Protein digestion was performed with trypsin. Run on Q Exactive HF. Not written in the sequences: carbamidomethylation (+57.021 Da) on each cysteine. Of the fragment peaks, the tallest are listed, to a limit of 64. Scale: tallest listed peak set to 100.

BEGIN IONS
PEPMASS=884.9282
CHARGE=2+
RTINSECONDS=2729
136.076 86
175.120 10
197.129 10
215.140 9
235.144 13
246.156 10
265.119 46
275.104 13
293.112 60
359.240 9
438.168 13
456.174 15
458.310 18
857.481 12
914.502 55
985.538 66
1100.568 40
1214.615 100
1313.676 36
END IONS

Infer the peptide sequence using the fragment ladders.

Precursor at m/z 884.9282 and 2+, hence neutral mass 1767.842 Da.

y series, C-terminal residue first, counted from water plus a proton (19.018):
y1 175.120: +156.102 = R
y2 246.156: +71.036 = A
y3 359.240: +113.084 = L/I
y4 458.310: +99.070 = V
y 857.481: +399.171 = a stretch that the mass alone does not identify
y 914.502: +57.021 = G
y 985.538: +71.036 = A
y 1100.568: +115.030 = D
y 1214.615: +114.047 = N
y 1313.676: +99.061 = V
Intact peptide (MH+) less the final y ion: 455.17 = a stretch that the mass alone does not identify

Start at 1.007 (a proton) and follow the b series from the N-terminus:
b2 293.112: +292.105 = a gap that fits E + Y (order open)
b3 456.174: +163.062 = Y

These singly charged ions give only part of the sequence: (292.105 Da)YVNDAG(399.171 Da)VLAR. Mass does not tell L from I, so L stands for either.

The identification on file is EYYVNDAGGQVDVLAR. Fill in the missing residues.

292.105: EY, 292.106 by calculation
399.171: GQVD, 399.175 by calculation
The peptide's calculated mass is 1767.843 Da.

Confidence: 0.99
Peaks accounted for: 136.076 -> immonium Y, 175.120 -> y1, 246.156 -> y2, 265.119 -> a2, 275.104 -> b2-H2O, 293.112 -> b2, 359.240 -> y3, 438.168 -> b3-H2O, 456.174 -> b3, 458.310 -> y4, 857.481 -> y8, 914.502 -> y9, 985.538 -> y10, 1100.568 -> y11, 1214.615 -> y12, 1313.676 -> y13